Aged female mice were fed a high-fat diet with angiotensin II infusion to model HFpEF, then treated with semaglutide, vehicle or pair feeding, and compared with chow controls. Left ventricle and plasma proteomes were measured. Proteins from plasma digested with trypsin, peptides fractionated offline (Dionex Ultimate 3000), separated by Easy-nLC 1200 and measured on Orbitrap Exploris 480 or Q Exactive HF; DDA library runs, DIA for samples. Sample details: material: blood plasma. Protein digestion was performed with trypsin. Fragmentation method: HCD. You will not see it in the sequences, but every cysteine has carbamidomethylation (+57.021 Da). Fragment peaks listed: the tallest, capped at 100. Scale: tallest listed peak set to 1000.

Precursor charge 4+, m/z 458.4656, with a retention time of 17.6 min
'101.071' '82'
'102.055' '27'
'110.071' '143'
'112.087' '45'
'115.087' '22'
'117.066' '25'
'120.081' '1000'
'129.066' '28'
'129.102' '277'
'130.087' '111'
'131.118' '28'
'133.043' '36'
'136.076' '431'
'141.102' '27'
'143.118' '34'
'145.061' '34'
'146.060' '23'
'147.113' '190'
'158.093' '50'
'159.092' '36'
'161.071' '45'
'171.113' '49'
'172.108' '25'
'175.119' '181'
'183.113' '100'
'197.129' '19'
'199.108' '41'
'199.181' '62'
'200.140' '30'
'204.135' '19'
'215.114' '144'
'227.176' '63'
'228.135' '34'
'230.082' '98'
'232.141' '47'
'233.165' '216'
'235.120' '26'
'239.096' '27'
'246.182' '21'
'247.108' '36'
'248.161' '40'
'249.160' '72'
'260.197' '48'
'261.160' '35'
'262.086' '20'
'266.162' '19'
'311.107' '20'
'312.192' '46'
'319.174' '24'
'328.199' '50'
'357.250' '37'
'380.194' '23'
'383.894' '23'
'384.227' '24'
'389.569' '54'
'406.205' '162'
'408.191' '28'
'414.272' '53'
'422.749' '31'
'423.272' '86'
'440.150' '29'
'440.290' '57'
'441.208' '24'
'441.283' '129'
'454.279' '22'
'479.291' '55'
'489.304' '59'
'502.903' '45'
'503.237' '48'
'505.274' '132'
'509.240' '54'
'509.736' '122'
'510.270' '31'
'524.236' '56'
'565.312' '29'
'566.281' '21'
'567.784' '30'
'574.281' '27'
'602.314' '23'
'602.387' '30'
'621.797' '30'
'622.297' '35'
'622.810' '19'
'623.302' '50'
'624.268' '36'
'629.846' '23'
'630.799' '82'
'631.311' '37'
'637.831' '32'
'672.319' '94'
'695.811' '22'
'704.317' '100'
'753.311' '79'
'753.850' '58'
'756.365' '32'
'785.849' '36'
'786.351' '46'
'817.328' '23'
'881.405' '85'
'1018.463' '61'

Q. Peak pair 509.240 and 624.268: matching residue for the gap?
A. Delta = 115.028; match: aspartate (D) (residue mass 115.027).

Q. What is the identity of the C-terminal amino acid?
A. That is lysine (K).

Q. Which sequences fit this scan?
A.
  FLYM[+15.9949]EIHKEDTCTK - 0.99

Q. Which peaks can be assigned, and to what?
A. 102.055 immonium E, 110.071 immonium H, 120.081 immonium F, 129.102 y1-H2O, 130.087 y1-NH3, 133.043 immonium C(cam), 136.076 immonium Y, 147.113 y1, 233.165 a2, 248.161 y2, 261.160 b2, 262.086 internal TC, 266.162 internal HK, 311.107 internal YM[+15.9949], 380.194 internal EIH, 408.191 y3, 440.150 internal YM[+15.9949]E, 441.208 y7^2+, 509.240 y4, 509.736 y8^2+, 524.236 y12^3+, 566.281 y9^2+, 621.797 y10-H2O^2+, 622.297 y10-H2O^2+ iso1, 624.268 y5, 630.799 y10^2+, 672.319 y11-CH4SO^2+, 704.317 y11^2+, 753.311 y6, 753.850 y12-CH4SO^2+, 785.849 y12^2+, 786.351 y12^2+ iso1, 881.405 y7, 1018.463 y8

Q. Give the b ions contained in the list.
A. b2.

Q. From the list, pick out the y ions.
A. y1, y2, y3, y4, y5, y6, y7, y8, y9, y10, y11 and y12.